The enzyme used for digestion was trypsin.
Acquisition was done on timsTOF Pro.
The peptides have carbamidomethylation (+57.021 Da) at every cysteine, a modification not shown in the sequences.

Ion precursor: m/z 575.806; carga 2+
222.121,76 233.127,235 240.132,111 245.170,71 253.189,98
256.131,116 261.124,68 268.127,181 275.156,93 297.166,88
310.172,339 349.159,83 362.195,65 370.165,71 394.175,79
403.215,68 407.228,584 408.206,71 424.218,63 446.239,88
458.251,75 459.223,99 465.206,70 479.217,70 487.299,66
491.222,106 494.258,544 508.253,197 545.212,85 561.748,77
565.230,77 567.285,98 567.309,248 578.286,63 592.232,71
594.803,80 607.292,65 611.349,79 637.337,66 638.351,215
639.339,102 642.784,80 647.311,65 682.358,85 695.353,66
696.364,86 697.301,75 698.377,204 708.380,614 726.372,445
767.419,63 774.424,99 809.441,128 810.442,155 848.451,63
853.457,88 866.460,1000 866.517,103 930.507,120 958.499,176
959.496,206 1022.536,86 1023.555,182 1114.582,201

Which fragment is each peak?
{"y2 +YK": 310.172, "y3 +P": 407.228, "y4 +S": 494.258, "y6 +TL": 708.380, "y7 +T": 809.441, "y8 +G": 866.460, "y10 +GV": 1022.536, "y8-H2O": 848.451, "b3-NH3": 268.127, "b7-H2O": 639.339, "b8-H2O": 726.372, "precursor-NH3^2": 567.285, "int PY-CO": 233.127, "int PY": 261.124, "int TTLS": 403.215}

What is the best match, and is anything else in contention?
* QGVGTTLSPYK [99%]

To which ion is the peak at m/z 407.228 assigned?
m/z 407.228 is due to y3, that is, the last 3 residues (PYK), charge 1+.

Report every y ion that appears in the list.
y2, y3, y4, y6, y7, y8 and y10.